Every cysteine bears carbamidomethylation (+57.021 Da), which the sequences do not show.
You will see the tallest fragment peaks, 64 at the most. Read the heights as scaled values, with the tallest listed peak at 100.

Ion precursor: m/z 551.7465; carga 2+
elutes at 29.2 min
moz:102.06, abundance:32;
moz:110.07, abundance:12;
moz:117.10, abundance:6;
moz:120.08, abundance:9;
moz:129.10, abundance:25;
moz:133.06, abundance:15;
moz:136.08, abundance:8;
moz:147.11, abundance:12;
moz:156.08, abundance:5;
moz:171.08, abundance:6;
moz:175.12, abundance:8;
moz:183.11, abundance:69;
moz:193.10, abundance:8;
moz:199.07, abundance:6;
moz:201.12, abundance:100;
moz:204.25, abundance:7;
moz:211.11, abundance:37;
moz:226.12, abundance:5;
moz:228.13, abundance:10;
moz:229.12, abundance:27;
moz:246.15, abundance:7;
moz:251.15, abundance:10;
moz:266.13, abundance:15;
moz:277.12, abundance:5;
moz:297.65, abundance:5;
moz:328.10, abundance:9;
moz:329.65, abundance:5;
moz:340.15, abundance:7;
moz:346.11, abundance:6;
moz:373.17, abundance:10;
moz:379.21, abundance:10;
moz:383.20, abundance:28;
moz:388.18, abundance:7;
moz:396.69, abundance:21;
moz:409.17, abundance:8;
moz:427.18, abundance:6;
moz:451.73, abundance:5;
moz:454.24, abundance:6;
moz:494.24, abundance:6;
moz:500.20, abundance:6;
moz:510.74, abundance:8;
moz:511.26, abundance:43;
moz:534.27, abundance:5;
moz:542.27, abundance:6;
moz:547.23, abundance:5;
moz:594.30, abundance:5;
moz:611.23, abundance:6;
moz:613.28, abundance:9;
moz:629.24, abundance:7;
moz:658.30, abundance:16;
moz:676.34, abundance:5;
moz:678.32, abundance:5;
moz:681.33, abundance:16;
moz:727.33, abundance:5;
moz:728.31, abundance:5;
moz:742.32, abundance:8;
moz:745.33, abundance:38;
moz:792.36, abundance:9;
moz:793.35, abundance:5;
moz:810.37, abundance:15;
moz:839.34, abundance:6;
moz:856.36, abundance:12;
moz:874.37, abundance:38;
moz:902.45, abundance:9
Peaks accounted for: a1 (102.06) | immonium H (110.07) | y1 (133.06) | a2 (201.12) | b2-H2O (211.11) | y2-H2O (228.13) | b2 (229.12) | y2 (246.15) | int. HL (251.15) | int. GAH (266.13) | y6-CH4SO(2+) (297.65) | y6(2+) (329.65) | b3-H2O (340.15) | y7(2+) (373.17) | int. GAHL (379.21) | y3 (383.20) | b4-H2O (427.18) | y4 (454.24) | y5-NH3 (494.24) | y5 (511.26) | y6-CH4SO (594.30) | y6 (658.30) | y7-CH4SO (681.33) | y7-H2O (727.33) | y7-NH3 (728.31) | y7 (745.33) | y8-CH4SO (810.37) | b8-H2O (839.34) | y8-H2O (856.36) | y8 (874.37)
Candidates, best first:
* EVESM[Oxidation]GAHLN	99%
Modified residues: oxidation on M5; Chemical formula: C44H71N13O18S; Mass error: +2.2 ppm; Backbone bonds with an ion: 8 of 9; Protein's organism: Homo sapiens; Stretches of unproven order: E1-V2

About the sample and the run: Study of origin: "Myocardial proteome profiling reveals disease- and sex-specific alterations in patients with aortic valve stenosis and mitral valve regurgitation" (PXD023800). Taxon: Homo sapiens. Conditions of this sample: run type: pooled QC; method: Q Exactive HF-X, label-free data-dependent acquisition, unfractionated. Digestion protease: trypsin. Fragmentation by HCD.